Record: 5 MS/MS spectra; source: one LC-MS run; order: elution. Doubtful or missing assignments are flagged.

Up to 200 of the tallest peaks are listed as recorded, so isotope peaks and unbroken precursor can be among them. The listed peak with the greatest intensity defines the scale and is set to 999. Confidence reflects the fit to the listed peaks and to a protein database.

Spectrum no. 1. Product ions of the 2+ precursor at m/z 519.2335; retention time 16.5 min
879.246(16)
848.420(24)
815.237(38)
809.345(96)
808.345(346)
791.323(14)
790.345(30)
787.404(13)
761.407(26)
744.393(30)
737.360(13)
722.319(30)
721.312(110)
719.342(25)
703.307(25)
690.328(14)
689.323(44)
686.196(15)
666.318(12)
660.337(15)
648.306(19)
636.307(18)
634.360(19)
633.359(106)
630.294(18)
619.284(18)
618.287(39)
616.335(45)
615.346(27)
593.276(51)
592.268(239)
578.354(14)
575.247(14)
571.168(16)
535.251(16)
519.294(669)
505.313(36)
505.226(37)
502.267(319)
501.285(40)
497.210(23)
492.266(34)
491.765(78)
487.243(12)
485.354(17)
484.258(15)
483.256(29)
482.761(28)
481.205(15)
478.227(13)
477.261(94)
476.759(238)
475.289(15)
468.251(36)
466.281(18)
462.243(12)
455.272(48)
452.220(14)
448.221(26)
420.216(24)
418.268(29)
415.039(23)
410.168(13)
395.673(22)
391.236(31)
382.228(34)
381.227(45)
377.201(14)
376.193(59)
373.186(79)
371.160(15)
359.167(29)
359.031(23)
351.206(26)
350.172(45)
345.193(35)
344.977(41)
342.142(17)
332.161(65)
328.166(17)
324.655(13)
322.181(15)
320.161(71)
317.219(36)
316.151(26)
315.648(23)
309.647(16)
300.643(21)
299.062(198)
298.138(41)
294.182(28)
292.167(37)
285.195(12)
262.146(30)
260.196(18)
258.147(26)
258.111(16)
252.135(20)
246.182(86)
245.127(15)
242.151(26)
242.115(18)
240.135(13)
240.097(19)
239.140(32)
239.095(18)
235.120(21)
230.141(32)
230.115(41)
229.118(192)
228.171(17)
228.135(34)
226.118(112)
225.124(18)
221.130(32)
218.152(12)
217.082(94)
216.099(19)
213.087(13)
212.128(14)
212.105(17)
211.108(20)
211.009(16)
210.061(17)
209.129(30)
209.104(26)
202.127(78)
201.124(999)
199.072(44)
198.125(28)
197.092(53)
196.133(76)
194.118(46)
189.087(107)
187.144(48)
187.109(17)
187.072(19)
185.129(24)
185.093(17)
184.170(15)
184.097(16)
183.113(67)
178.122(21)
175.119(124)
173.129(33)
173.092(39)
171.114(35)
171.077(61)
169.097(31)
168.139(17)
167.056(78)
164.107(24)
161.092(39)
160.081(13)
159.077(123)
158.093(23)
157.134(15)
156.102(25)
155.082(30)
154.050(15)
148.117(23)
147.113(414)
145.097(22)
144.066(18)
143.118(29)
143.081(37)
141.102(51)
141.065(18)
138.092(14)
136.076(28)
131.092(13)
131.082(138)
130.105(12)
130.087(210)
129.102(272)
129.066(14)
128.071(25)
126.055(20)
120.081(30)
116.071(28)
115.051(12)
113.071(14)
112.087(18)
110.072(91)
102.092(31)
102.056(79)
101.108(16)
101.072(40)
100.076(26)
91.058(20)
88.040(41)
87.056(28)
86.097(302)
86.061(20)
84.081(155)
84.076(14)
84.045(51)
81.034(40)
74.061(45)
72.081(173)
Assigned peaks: 175.119 = y1+ +R | 376.193 = y3+ +NS | 592.268 = y5+ +SE | 721.312 = y6+ +E | 808.345 = y7+ +S | 229.118 = b2+ +DL | 316.151 = b3+ +S | 158.093 = y1-NH3+ | 245.127 = y2-NH3+ | 359.167 = y3-NH3+ | 575.247 = y5-NH3+ | 703.307 = y6-H2O+ | 791.323 = y7-NH3+ | 395.673 = y7-H2O++ | 211.108 = b2-H2O+ | 298.138 = b3-H2O+ | 88.040 = a1+ | 201.124 = a2+ | 84.045 = imm(E-H2O) | 86.097 = imm(L/I) | 87.056 = imm(N) | 102.056 = imm(E) | 112.087 = imm(R-NH3) | 202.127 = a2+ isotope | 593.276 = y5+ isotope | 722.319 = y6+ isotope | 809.345 = y7+ isotope
Likeliest peptide: DLSESENSR via the M+1 peak (prob. 0.99)

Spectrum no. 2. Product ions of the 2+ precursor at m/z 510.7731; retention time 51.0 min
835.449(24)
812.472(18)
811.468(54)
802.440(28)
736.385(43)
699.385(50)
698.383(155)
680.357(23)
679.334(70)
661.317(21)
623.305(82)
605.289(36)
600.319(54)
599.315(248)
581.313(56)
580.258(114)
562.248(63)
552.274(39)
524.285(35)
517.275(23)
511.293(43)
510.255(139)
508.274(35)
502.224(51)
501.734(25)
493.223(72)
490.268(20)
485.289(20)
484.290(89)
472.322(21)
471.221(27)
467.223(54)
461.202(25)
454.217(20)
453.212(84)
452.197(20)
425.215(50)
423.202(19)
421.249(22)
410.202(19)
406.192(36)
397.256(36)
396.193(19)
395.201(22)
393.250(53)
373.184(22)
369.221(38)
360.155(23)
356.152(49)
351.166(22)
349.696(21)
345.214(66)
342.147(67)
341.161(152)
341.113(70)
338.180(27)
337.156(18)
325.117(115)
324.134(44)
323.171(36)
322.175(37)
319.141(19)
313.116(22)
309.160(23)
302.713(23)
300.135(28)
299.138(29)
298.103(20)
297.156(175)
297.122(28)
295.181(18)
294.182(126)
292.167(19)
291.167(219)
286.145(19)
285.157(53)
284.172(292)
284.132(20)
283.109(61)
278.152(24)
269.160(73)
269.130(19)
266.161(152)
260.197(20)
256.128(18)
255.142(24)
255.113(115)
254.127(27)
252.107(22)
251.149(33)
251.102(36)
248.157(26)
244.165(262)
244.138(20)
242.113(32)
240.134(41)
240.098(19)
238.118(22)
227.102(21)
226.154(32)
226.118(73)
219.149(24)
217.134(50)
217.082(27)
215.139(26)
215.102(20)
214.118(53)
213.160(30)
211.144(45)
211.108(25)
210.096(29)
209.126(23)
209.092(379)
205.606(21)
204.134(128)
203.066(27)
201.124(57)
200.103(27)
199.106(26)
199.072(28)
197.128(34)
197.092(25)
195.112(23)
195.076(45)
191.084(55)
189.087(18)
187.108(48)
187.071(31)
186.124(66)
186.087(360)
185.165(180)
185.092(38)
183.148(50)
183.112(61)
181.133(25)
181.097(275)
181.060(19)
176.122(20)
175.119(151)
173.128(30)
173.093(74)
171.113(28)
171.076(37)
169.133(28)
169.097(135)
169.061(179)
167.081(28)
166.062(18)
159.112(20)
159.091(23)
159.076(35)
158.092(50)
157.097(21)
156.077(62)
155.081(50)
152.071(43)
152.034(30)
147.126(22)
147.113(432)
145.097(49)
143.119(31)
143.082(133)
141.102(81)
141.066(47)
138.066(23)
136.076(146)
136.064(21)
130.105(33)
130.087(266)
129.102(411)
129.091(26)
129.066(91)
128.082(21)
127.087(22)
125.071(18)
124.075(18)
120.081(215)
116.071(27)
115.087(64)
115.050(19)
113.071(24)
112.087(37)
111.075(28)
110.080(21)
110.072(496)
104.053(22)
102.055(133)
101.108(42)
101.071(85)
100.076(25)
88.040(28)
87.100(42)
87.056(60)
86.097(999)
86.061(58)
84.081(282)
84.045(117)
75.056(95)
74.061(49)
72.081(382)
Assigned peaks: 147.113 = y1+ +K | 244.165 = y2+ +P | 345.214 = y3+ +T | 508.274 = y4+ +Y | 623.305 = y5+ +N[Deamidated] | 736.385 = y6+ +L | 835.449 = y7+ +V | 186.087 = b2+ +GQ | 285.157 = b3+ +V | 129.102 = y1-H2O+ | 130.087 = y1-NH3+ | 226.154 = y2-H2O+ | 490.268 = y4-H2O+ | 605.289 = y5-H2O+ | 169.061 = b2-NH3+ | 158.092 = a2+ | 72.081 = imm(V) | 74.061 = imm(T) | 84.045 = imm(Q-NH3) | 84.081 = imm(K-NH3) | 86.097 = imm(L/I) | 101.071 = imm(Q) | 101.108 = imm(K) | 136.076 = imm(Y) | 87.100 = imm(L/I) isotope | 130.105 = y1-H2O+ isotope
Likeliest peptide: GQVLN[Deamidated]YTPK (prob. 0.99)

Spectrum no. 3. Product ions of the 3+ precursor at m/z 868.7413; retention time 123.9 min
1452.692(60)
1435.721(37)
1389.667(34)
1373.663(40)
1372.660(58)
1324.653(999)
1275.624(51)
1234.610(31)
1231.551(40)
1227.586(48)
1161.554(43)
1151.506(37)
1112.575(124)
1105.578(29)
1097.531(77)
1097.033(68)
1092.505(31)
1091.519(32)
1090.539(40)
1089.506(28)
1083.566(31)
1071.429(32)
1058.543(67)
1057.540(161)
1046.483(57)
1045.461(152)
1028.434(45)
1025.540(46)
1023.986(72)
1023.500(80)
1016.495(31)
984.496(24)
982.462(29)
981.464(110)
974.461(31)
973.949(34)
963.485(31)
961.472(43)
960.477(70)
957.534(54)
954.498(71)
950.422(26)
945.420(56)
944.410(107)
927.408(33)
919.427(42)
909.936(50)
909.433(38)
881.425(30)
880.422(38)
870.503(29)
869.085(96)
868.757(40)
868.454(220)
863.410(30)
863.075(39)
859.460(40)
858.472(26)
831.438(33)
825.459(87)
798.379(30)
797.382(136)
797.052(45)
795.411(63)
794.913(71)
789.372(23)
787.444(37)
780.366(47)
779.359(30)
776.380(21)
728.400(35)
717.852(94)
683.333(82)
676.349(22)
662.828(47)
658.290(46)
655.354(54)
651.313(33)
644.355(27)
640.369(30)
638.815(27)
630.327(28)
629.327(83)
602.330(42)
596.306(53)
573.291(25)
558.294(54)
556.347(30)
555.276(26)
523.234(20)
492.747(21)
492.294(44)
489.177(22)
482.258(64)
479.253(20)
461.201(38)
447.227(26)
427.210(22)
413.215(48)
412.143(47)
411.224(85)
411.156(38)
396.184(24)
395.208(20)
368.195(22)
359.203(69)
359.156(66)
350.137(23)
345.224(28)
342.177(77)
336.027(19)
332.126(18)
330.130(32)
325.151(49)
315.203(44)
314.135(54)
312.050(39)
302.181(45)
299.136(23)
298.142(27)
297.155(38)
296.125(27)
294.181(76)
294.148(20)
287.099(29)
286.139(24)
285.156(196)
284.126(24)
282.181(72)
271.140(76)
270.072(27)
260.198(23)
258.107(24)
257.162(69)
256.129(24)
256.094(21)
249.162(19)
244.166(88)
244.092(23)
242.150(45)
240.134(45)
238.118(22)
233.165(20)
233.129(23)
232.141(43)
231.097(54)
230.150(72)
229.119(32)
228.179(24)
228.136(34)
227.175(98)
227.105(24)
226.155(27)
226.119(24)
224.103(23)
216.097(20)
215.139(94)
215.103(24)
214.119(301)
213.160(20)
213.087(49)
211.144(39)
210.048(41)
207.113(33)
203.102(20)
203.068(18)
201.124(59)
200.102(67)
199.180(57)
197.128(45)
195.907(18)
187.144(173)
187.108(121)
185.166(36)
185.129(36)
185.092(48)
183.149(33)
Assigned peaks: 294.181 = y2+ +FK | 482.258 = y4+ +ST | 596.306 = y5+ +N | 683.333 = y6+ +S | 342.177 = y6++ | 797.382 = y7+ +N | 944.410 = y8+ +M[Oxidation] | 1045.461 = y9+ +T | 523.234 = y9++ | 1231.551 = y10+ +W | 230.150 = b2+ +TK | 640.369 = b6+ | 787.444 = b7+ +F | 858.472 = b8+ +A | 957.534 = b9+ +V | 1372.660 = b13+ | 779.359 = y7-H2O+ | 780.366 = y7-NH3+ | 880.422 = y8-CH4SO+ | 981.464 = y9-CH4SO+ | 1028.434 = y9-NH3+ | 798.379 = y7+ isotope | 881.425 = y8-CH4SO+ isotope | 945.420 = y8+ isotope | 982.462 = y9-CH4SO+ isotope | 1373.663 = b13+ isotope
Likeliest peptide: TKPALEFAVNGDEWTM[Oxidation]NSNSTFK via the M+1 peak (prob. 0.55); or TKPALEFAVN[Deamidated]GDEWTM[Oxidation]NSNSTFK (prob. 0.40)
The 1 Da shift has two readings: isotope or deamidation.

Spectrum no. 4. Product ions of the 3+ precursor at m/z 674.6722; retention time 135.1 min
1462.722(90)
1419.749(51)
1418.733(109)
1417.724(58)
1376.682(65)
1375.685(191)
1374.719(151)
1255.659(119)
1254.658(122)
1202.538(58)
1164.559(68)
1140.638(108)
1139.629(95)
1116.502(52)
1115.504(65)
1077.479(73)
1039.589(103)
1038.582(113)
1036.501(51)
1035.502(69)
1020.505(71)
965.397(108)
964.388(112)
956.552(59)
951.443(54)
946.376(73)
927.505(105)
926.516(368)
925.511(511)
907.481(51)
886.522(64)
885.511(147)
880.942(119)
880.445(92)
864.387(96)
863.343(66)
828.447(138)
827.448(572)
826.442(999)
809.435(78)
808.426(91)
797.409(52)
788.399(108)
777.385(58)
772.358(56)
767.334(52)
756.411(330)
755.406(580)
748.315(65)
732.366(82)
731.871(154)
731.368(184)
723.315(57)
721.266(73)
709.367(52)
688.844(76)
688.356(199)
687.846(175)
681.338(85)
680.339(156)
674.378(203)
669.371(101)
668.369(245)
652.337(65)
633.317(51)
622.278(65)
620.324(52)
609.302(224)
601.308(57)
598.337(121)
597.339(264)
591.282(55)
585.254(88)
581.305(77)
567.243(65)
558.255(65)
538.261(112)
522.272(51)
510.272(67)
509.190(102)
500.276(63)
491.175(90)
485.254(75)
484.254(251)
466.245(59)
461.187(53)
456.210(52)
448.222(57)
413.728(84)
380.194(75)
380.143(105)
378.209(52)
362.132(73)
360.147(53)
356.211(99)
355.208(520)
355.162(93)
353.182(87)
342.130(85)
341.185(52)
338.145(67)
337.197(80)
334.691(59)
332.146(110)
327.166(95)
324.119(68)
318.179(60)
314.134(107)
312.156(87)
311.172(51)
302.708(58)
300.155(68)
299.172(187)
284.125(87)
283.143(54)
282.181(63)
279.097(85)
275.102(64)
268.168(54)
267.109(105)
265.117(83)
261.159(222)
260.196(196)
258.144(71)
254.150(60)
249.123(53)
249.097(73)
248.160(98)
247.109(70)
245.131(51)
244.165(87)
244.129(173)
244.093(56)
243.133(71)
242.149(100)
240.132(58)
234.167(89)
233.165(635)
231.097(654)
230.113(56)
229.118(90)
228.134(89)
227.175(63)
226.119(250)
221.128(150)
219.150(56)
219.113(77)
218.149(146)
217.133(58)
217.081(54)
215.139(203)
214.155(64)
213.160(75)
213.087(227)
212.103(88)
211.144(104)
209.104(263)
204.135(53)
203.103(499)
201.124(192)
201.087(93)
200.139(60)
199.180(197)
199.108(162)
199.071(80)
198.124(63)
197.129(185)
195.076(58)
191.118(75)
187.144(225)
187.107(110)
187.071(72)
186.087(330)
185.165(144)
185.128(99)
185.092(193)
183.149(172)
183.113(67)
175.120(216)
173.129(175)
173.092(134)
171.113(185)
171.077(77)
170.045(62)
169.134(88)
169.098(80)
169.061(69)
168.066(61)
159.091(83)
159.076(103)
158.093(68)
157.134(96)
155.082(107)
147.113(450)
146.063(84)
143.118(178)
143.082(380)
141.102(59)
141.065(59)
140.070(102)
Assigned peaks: 147.113 = y1+ +K | 218.149 = y2+ +A | 355.208 = y3+ +H | 484.254 = y4+ +E | 597.339 = y5+ +L | 299.172 = y5++ | 668.369 = y6+ +A | 334.691 = y6++ | 755.406 = y7+ +S | 378.209 = y7++ | 826.442 = y8+ +A | 413.728 = y8++ | 925.511 = y9+ +V | 1038.582 = y10+ +L | 1139.629 = y11+ +T | 1254.658 = y12+ +D | 1417.724 = y13+ +Y | 709.367 = y13++ | 143.082 = b2+ +AA | 244.129 = b3+ +T | 200.139 = y2-H2O+ | 201.124 = y2-NH3+ | 337.197 = y3-H2O+ | 466.245 = y4-H2O+ | 808.426 = y8-H2O+ | 226.119 = b3-H2O+ | 355.162 = b4-H2O+ | 456.210 = b5-H2O+ | 585.254 = b6-H2O+ | 748.315 = b7-H2O+ | 863.343 = b8-H2O+ | 964.388 = b9-H2O+ | 1077.479 = b10-H2O+ | 212.103 = int ASA-H2O | 230.113 = int ASA | 240.132 = int VAS-H2O | 258.144 = int VAS | 314.134 = int TET-H2O | 332.146 = int TET | 338.145 = int EHA | 362.132 = int YDT-H2O | 380.143 = int YDT | 380.194 = int LEH | 461.187 = int TETE | 509.190 = int TEYD | 245.131 = b3+ isotope | 356.211 = y3+ isotope | 485.254 = y4+ isotope | 598.337 = y5+ isotope | 669.371 = y6+ isotope | 756.411 = y7+ isotope | 809.435 = y8-H2O+ isotope | 827.448 = y8+ isotope | 828.447 = y8+ 2nd isotope | 926.516 = y9+ isotope | 965.397 = b9-H2O+ isotope | 1039.589 = y10+ isotope | 1140.638 = y11+ isotope | 1255.659 = y12+ isotope | 1418.733 = y13+ isotope
Likeliest peptide: AATETEYDTLVASALEHAK via the M+2 peak (prob. 0.99)

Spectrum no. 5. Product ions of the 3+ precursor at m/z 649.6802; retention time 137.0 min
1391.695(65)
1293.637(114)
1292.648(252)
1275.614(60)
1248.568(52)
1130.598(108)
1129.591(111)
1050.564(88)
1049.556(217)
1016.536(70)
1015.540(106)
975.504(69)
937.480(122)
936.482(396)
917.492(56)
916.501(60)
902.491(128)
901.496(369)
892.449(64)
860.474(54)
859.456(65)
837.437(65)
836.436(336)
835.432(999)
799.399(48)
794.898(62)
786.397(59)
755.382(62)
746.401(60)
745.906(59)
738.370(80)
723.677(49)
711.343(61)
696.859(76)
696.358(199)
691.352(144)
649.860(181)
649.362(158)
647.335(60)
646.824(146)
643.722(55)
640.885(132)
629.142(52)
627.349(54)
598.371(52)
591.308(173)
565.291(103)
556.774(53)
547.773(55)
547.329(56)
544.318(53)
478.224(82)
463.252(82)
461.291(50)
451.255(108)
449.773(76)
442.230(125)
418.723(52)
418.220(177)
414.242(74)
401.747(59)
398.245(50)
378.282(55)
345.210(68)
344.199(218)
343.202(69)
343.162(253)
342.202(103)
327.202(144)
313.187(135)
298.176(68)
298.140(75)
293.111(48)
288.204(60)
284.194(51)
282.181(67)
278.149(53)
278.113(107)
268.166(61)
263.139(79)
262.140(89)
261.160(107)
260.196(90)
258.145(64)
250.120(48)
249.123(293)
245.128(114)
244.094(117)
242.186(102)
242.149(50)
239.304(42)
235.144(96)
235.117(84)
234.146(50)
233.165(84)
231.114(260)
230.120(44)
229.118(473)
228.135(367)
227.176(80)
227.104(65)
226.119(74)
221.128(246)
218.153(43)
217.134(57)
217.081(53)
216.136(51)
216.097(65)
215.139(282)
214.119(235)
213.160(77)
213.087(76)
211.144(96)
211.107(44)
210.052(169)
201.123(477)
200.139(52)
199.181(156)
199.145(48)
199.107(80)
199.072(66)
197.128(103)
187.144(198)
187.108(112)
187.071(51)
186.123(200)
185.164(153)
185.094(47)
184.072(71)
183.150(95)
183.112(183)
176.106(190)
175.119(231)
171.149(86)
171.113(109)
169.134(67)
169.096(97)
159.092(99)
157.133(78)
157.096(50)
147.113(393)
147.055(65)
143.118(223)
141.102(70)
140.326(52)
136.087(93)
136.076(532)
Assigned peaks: 147.113 = y1+ +K | 262.140 = y2+ +D | 691.352 = y5+ +C[Carbamidomethyl]RL | 901.496 = y7+ +PI | 451.255 = y7++ | 1015.540 = y8+ +N | 1129.591 = y9+ +N | 565.291 = y9++ | 1292.648 = y10+ +Y | 646.824 = y10++ | 1391.695 = y11+ +V | 696.358 = y11++ | 745.906 = y12++ +V | 859.456 = y14++ +LN | 229.118 = b2+ +ID | 342.202 = b3+ +L | 786.397 = b13++ | 556.774 = y9-NH3++ | 1275.614 = y10-NH3+ | 211.107 = b2-H2O+ | 201.123 = a2+ | 313.187 = int NVV | 327.202 = int LNV | 343.162 = int DLN | 442.230 = int DLNV | 755.382 = int PIC[Carbamidomethyl]RLD | 136.076 = imm(Y) | 230.120 = b2+ isotope | 696.859 = y11++ isotope | 1016.536 = y8+ isotope | 1130.598 = y9+ isotope
Likeliest peptide: IDLNVVYNNPIC[Carbamidomethyl]RLDK via the M+1 peak (prob. 0.99)

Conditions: The study covers Caenorhabditis elegans and Homo sapiens. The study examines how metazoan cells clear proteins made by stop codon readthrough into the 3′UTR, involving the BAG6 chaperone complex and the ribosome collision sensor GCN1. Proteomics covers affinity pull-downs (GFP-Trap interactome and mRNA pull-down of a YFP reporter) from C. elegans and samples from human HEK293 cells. Digestion: trypsin. The peptide ions were fragmented by HCD; the mass spectrometer was Q Exactive HF.